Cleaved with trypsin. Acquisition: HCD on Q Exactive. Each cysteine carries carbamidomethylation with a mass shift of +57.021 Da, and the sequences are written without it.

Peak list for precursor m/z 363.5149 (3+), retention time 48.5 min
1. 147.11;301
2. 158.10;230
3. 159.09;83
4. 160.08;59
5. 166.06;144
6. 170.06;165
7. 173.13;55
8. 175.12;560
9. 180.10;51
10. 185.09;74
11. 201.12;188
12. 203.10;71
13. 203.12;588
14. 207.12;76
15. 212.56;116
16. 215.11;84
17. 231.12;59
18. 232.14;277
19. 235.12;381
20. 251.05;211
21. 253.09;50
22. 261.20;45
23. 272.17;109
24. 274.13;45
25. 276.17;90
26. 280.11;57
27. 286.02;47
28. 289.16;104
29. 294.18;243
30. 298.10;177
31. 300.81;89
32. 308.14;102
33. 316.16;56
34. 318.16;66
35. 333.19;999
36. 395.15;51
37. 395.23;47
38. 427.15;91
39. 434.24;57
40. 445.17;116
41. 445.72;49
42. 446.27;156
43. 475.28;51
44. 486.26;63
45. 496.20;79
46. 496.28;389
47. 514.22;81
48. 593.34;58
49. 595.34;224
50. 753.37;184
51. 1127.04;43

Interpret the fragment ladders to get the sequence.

The precursor sits at m/z 363.5149 with charge 3+, so the neutral mass is 1087.523 Da.

y ladder as read from the C-terminus, with water plus a proton (19.018) as the base:
y1 175.12: +156.10 = R
y2 232.14: +57.02 = G
y3 333.19: +101.05 = T
y4 446.27: +113.08 = L/I
y5 593.34: +147.07 = F
y6 753.37: +160.03 = C(+57.02)
Last y ion to MH+: 335.16 = a stretch that the mass alone does not identify

Reading, N- to C-terminus: [335.16]CFLTGR (unresolved stretches are given as masses). Leu and Ile weigh the same, so both are written L.

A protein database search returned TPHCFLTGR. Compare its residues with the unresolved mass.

335.16 = TPH (calculated 335.159)
Whole peptide: calculated 1087.523 Da, measured 1087.523.

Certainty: 0.99
Peaks accounted for: 175.12 -> y1, 215.11 -> y2-NH3, 232.14 -> y2, 316.16 -> y3-NH3, 318.16 -> b3-H2O, 333.19 -> y3, 445.17 -> internal HCF, 445.72 -> y7++, 446.27 -> y4, 496.20 -> b4, 593.34 -> y5, 753.37 -> y6